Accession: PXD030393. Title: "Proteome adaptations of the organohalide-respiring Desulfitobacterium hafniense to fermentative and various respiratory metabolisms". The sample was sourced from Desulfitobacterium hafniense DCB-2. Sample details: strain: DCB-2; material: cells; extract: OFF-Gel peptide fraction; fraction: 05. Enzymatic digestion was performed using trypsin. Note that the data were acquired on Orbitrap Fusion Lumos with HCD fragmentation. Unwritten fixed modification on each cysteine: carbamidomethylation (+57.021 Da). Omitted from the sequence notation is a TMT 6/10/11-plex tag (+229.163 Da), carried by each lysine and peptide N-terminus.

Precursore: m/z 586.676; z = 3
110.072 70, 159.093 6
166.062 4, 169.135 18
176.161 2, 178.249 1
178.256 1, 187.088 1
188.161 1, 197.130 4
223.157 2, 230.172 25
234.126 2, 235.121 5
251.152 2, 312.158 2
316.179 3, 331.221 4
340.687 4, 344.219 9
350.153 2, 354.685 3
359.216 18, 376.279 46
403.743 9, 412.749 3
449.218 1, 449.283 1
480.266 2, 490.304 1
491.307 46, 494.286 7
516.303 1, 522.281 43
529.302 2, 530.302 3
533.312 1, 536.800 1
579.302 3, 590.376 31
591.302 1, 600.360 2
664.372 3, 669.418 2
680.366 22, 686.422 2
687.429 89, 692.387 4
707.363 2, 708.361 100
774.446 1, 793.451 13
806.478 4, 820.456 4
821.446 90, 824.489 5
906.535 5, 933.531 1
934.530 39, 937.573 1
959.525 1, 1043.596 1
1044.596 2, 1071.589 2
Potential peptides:
#1 EYWIIHPVDK - 99%
Modifications: only the fixed ones
Elemental formula: C79[13C]8H130N16[15N]2O20
Calculated monoisotopic mass: 1756.9918 Da
Backbone bonds with an ion: 9 of 9
Species: Desulfitobacterium hafniense
Measured neutral mass: 1757.006 Da
Order not shown by the fragments: none
Annotated peaks:
* 708.36 = b3
* 821.45 = b4
* 687.43 = y4
* 110.07 = imm(H)
* 491.31 = y2
* 376.28 = y1
* 522.28 = b2
* 934.53 = b5
* 590.38 = y3
* 230.17 = intact tag
* 680.37 = a3
* 169.14 = int. PV-CO
* 359.22 = b1
* 793.45 = a4
* 344.22 = y4 2+
* 403.74 = y5-H2O 2+
* 494.29 = a2
* 159.09 = imm(W)
* 906.54 = a5
* 824.49 = y5
* 235.12 = int. HP
* 197.13 = int. PV
* 806.48 = y5-H2O
* 331.22 = a1
* 412.75 = y5 2+
* 312.16 = int. PVD
* 350.15 = int. YW
* 1071.59 = b6
* 223.16 = int. IH-CO
* 251.15 = int. IH
* 669.42 = y4-H2O
* 937.57 = y6
* 449.22 = int. HPVD
* 1043.60 = a6